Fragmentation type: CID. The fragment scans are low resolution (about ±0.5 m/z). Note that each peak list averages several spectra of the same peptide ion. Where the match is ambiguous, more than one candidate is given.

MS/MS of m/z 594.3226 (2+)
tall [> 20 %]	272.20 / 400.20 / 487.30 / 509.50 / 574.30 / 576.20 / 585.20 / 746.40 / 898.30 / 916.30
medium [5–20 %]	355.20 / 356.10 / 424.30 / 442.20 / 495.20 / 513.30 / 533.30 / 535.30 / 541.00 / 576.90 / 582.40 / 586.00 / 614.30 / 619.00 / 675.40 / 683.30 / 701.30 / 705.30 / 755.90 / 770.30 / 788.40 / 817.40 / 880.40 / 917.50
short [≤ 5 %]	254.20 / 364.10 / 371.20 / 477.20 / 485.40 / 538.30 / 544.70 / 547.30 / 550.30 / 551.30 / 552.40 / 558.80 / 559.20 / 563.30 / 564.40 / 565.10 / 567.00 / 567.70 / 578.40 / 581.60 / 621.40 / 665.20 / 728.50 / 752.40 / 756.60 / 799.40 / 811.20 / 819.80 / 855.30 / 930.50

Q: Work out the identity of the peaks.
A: 272.20 y2 +PR | 400.20 y3 +Q | 487.30 y4 +S | 574.30 y5 +S | 675.40 y6 +T | 746.40 y7 +A | 817.40 y8 +A | 930.50 y9 +L | 371.20 b4 | 442.20 b5 +A | 513.30 b6 +A | 614.30 b7 +T | 701.30 b8 +S | 788.40 b9 +S | 916.30 b10 +Q | 254.20 y2-18 | 799.40 y8-18 | 424.30 b5-18 | 495.20 b6-18 | 683.30 b8-18 | 770.30 b9-18 | 585.20 parent-18^2

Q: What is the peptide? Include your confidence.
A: {"GTVLAATSSQPR": "99%"}

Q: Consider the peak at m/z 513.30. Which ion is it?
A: The peak at m/z 513.30 is the ion b6, which here means the first 6 residues (GTVLAA), charge 1+.

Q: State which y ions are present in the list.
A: y2, y3, y4, y5, y6, y7, y8 and y9.

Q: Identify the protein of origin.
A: Small ribosomal subunit protein mS29 (rsm23, O59677), residues 378 to 389.

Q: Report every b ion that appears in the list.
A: b4, b5, b6, b7, b8, b9 and b10.